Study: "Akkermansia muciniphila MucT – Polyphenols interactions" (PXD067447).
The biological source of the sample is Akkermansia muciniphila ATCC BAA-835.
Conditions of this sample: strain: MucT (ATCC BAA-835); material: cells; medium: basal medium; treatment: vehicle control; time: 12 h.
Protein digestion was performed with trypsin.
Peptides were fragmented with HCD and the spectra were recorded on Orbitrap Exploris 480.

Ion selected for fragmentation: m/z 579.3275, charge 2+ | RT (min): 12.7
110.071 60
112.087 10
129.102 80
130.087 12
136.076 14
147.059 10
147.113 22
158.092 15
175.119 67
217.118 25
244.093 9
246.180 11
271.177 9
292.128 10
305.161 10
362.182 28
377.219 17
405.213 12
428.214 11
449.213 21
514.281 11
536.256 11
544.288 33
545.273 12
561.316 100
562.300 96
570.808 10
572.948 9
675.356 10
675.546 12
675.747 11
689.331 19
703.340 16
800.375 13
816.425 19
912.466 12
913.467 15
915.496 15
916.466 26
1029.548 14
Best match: KLVQGPCDAVK
Certainty: 0.90
Chemical formula: C50H88N14O15S
Monoisotopic mass: 1156.6274 Da
Backbone bonds with an ion: 5 of 10
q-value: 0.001
Protein's organism: Akkermansia muciniphila
Measured neutral mass: 1156.640 Da
Termini: one end was not made by the enzyme
Order not shown by the fragments: V3-Q4, G5-A9
Peaks accounted for: 147.113 [y1 +K]; 246.180 [y2 +V]; 689.331 [y7]; 916.466 [y9 +VQ]; 1029.548 [y10 +L]; 912.466 [b9]; 129.102 [y1-H2O]; 130.087 [y1-NH3]; 800.375 [y8-NH3]; 570.808 [p-NH3^2]